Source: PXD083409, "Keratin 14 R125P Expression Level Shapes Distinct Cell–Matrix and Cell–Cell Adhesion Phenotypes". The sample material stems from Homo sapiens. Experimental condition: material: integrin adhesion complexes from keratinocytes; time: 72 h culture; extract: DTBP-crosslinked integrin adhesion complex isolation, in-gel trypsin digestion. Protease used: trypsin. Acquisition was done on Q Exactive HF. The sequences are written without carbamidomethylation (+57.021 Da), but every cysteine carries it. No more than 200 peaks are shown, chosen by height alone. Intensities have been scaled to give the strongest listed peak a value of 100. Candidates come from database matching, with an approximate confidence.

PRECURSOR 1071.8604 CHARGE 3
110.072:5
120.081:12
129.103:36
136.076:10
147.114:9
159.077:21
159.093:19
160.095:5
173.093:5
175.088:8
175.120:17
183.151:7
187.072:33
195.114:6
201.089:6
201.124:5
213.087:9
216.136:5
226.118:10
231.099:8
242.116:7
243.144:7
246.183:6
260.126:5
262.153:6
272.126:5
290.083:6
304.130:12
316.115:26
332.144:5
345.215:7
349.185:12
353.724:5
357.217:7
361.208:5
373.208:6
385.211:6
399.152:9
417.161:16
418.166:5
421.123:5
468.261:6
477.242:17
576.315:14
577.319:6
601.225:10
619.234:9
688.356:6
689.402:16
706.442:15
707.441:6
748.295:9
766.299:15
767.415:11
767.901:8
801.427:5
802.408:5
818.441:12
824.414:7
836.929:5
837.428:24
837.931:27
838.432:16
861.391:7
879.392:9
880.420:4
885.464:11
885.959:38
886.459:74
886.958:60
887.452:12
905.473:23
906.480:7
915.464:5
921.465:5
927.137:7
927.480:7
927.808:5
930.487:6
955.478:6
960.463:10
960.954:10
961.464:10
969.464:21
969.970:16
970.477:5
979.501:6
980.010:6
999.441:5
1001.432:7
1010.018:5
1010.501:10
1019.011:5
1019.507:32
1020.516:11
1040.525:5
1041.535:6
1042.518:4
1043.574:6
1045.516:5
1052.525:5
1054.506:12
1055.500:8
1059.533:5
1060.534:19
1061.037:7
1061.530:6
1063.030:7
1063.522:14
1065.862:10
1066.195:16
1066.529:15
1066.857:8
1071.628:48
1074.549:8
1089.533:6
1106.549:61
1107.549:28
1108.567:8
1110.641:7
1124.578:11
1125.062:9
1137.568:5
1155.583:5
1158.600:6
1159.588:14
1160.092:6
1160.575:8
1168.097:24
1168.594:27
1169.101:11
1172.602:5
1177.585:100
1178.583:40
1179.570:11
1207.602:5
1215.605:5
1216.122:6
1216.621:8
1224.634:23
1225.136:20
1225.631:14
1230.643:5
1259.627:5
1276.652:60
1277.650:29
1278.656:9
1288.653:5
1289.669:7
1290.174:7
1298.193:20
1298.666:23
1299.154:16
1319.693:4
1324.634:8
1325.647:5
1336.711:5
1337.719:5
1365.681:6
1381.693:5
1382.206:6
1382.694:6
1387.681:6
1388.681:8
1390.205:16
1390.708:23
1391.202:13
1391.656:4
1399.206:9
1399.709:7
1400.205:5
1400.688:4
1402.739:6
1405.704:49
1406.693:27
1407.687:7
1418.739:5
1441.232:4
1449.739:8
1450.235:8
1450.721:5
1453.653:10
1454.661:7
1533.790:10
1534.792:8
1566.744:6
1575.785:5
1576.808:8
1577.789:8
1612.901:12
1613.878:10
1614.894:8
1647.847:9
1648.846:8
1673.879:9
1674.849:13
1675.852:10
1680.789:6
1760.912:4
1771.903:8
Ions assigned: 120.08 F immonium, 159.08 a2, 159.09 W immonium, 160.10 W immonium+i, 173.09 int AE-28, 175.12 y1, 187.07 b2, 201.09 int AE, 201.12 int LS, 213.09 int ET-18, 216.14 int SK, 231.10 int ET, 243.14 int NK, 262.15 y2, 304.13 int TW(ox), 316.12 b3, 349.19 y3, 357.22 int KEV, 399.15 b4-18, 417.16 b4, 418.17 b4+i, 477.24 y4, 576.32 y5, 577.32 y5+i, 601.23 b5-18, 619.23 b5, 689.40 y6, 748.30 b6-18, 766.30 b6, 801.43 y7-17, 818.44 y7, 824.41 y15^2, 861.39 b7-18, 879.39 b7, 905.47 y8, 906.48 y8+i, 960.46 b16-18^2, 969.46 b16^2, 969.97 b16^2+i, 970.48 b16^2+2i, 1010.02 y18^2, 1010.50 b17-17^2, 1019.01 b17^2, 1019.51 y9, 1020.52 y9+i, 1045.52 b18-18^2, 1054.51 b18^2, 1060.53 y19^2, 1061.04 y19^2+i, 1061.53 y19^2+2i, 1065.86 prec-18^3, 1066.20 prec-18^3+i, 1066.53 prec-18^3+2i, 1066.86 prec-18^3+3i, 1089.53 y10-17, 1106.55 y10, 1107.55 y10+i, 1124.58 y20^2, 1159.59 y11-18, 1160.58 y11-17, 1168.10 y21^2, 1168.59 y21^2+i, 1169.10 y21^2+2i, 1177.59 y11, 1178.58 y11+i, 1216.12 y22-17^2, 1216.62 y22-17^2+i, 1224.63 y22^2, 1225.14 y22^2+i, 1225.63 y22^2+2i, 1259.63 y12-17, 1276.65 y12, 1277.65 y12+i, 1278.66 y12+2i, 1289.67 y23-17^2, 1290.17 y23-17^2+i, 1298.19 y23^2, 1387.68 y13-18, 1388.68 y13-17, 1390.21 y24-18^2, 1390.71 y24-18^2+i, 1391.20 y24-18^2+2i, 1399.21 y24^2, 1399.71 y24^2+i, 1400.21 y24^2+2i, 1405.70 y13, 1441.23 y25-17^2, 1449.74 y25^2, 1450.24 y25^2+i, 1453.65 b12, 1454.66 b12+i, 1533.79 y14, 1534.79 y14+i, 1566.74 b13, 1647.85 y15, 1648.85 y15+i, 1680.79 b14, 1760.91 y16
First choice: DAETW(ox)FLSKTEELNKEVASNSELVQSSR, 90%
Formula: C137H217N37O52 | Monoisotopic mass: 3212.5473 Da | Precursor error: +3.7 ppm | Share of listed intensity explained: 58% | Protein match: Keratin, type I cytoskeletal 16 (KRT16, P08779) | Position in protein: 303-330 | Organism: Homo sapiens | Observed mass: 3212.559 Da | Order taken from the database: D1-A2